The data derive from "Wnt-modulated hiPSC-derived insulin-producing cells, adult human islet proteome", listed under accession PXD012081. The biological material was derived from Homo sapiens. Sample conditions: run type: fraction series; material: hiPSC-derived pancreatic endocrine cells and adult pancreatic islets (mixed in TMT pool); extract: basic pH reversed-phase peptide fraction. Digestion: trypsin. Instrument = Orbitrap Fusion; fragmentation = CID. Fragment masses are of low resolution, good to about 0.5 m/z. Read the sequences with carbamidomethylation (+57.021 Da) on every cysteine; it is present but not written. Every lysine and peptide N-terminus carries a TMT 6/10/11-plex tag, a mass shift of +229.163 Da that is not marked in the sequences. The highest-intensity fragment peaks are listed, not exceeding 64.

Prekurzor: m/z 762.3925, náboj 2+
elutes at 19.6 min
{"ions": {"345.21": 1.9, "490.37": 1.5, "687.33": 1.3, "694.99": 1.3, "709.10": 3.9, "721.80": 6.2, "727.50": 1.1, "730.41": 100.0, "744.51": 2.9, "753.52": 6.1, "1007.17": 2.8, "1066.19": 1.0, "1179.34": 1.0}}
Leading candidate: DLGNM[+15.9949]EENK 90%
Modified residues: oxidation on M5
Formula: C57[13C]8H108N14[15N]2O23S
Mass error: +0.1 ppm
Share of listed intensity explained: 82%
Backbone bonds with an ion: 1 of 8
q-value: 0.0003
Source protein: CD166 antigen (ALCAM, Q13740)
Residues the ladder does not order: D1-E7, N8-K9
Fragment matches:
490.37 y2
730.41 y4-H2O
753.52 prec-H2O 2+